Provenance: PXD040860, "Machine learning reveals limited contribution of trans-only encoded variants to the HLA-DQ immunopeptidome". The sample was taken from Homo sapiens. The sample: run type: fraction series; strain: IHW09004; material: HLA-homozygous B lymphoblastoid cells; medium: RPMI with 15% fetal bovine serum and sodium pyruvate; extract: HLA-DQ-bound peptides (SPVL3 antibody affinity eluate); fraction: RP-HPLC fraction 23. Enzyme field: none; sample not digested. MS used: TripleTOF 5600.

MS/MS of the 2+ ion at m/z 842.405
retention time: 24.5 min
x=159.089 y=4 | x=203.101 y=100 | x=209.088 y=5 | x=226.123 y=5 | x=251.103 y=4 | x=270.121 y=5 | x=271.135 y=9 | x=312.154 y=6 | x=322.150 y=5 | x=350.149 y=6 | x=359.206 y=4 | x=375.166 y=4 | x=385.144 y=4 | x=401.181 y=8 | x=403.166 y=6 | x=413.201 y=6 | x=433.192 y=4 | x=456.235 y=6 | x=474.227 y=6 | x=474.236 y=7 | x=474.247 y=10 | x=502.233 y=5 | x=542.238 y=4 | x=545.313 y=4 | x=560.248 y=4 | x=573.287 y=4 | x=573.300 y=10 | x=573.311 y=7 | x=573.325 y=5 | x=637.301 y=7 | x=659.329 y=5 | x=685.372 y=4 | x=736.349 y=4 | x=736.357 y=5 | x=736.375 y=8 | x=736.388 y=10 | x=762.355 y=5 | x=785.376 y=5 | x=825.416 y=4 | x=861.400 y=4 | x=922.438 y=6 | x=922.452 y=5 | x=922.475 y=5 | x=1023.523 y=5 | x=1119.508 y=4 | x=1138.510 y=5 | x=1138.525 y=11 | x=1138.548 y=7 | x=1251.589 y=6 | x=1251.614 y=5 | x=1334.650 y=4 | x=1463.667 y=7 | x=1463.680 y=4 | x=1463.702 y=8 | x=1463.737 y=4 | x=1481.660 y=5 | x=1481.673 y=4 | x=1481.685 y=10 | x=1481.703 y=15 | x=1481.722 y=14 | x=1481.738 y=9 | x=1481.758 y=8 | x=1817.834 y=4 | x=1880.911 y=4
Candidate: VDKMVYWTDITEPS
Reliability: 99%
Modifications: none | Monoisotopic mass: 1682.7862 Da | Share of listed intensity explained: 44% | Cleavages seen: 8 of 13 | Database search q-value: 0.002 | Species: Homo sapiens | Observed mass: 1682.795 Da | Order not fixed by the main ion series: V1-M4, T11-E12, P13-S14
Ions assigned: 203.101 (y2), 433.192 (y4), 762.355 (y7), 474.236 (b4), 573.311 (b5), 736.375 (b6), 922.452 (b7), 1023.523 (b8), 1138.525 (b9), 1251.614 (b10), 1481.703 (b12), 456.235 (b4-H2O), 1334.650 (b11-H2O), 1463.680 (b12-H2O), 545.313 (a5), 350.149 (int(YW)), 375.166 (int(DKM)), 403.166 (int(WTD)), 159.089 (immonium W)